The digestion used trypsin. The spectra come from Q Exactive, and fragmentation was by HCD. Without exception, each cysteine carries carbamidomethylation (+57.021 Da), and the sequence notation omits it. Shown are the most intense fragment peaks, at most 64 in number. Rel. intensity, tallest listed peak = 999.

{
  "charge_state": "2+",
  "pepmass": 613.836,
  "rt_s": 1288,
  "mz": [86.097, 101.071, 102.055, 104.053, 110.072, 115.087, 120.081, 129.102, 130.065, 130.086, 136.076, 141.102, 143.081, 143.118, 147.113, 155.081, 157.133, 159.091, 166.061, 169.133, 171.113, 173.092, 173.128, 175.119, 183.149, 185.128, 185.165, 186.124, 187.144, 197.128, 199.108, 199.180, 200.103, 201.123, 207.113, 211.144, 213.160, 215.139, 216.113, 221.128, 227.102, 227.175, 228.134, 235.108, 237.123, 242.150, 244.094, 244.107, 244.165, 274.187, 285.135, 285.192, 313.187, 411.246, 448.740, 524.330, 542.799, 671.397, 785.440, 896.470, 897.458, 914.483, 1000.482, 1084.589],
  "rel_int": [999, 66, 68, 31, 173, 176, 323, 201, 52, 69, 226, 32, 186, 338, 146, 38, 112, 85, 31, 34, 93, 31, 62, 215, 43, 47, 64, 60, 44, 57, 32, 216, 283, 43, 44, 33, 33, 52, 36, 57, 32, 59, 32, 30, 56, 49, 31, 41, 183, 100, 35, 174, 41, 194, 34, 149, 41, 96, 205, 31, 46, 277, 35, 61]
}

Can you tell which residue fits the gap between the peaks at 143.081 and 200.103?
Gap 57.022: glycine (G), residue mass 57.021.

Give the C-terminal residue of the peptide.
Arginine, written R.

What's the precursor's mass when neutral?
Subtract 1.00728 from the m/z and multiply the result by 2: 1225.657 Da.

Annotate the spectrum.
86.097 immonium L/I
102.055 immonium E
110.072 immonium H
115.087 a(2)
120.081 immonium F
143.081 b(2)
143.118 internal GI-CO
171.113 internal GI
175.119 y(1)
200.103 b(3)
242.150 internal AGI
244.094 internal EN
274.187 y(2)
285.192 a(4)
313.187 b(4)
411.246 y(3)
448.740 y(7)-H2O++
524.330 y(4)
542.799 y(9)++
671.397 y(5)
785.440 y(6)
896.470 y(7)-H2O
897.458 y(7)-NH3
914.483 y(7)
1084.589 y(9)

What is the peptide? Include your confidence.
AAGIENFIHVR, secure

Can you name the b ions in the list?
b2, b3 and b4.

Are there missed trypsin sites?
None were missed.

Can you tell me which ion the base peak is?
m/z 86.097 is assigned as immonium L/I, that is, the immonium ion of leucine or isoleucine.